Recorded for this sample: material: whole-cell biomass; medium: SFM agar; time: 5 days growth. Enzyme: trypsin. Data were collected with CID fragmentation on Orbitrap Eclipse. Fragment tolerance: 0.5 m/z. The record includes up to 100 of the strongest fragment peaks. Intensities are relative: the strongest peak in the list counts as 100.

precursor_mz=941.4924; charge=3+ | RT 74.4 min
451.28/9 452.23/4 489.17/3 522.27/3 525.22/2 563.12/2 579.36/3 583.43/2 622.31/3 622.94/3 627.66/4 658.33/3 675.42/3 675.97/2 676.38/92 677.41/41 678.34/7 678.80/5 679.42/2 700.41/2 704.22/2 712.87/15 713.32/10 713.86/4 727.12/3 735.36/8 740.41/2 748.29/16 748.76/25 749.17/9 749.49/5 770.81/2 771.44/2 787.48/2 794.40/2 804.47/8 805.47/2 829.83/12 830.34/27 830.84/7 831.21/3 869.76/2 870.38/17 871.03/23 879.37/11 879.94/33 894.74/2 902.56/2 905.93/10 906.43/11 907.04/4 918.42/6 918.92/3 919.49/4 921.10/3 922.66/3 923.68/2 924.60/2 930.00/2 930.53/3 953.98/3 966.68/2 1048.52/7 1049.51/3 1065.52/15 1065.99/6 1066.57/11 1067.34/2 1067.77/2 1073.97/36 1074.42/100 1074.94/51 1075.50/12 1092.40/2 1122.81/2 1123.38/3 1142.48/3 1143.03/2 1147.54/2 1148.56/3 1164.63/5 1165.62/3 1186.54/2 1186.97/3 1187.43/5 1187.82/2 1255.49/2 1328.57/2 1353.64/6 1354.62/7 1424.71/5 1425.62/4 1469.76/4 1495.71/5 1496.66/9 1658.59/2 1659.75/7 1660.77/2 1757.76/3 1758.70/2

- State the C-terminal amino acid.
  Lysine, written K.

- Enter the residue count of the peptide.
  The peptide is 20 residues long.

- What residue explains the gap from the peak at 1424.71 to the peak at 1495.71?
  Peak-to-peak difference 71.00; matches alanine (A), residue mass 71.04.

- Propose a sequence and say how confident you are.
  [+304.2071]-QYTGQNEEVAAYVFNQPGAK[+304.2071] [99%]

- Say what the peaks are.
  y_1 = 451.28, y_2 = 522.27, y_4 = 676.38, y_5 = 804.47, y_6 = 918.42, y_7 = 1065.52, y_8 = 1164.63, y_11 = 1469.76, y_11^2 = 735.36, b_9 = 1353.64, b_10 = 1424.71, b_10^2 = 712.87, b_11 = 1495.71, b_11^2 = 748.76, b_12^2 = 830.34, b_13 = 1757.76, b_13^2 = 879.37, b_16^2 = 1074.42, y_5-NH3 = 787.48, y_7-NH3 = 1048.52, b_13-H2O^2 = 870.38, y_4 isotope = 677.41, y_5 isotope = 805.47, y_7-NH3 isotope = 1049.51, y_8 isotope = 1165.62, b_10 isotope = 1425.62, b_13 isotope = 1758.70

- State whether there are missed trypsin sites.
  None.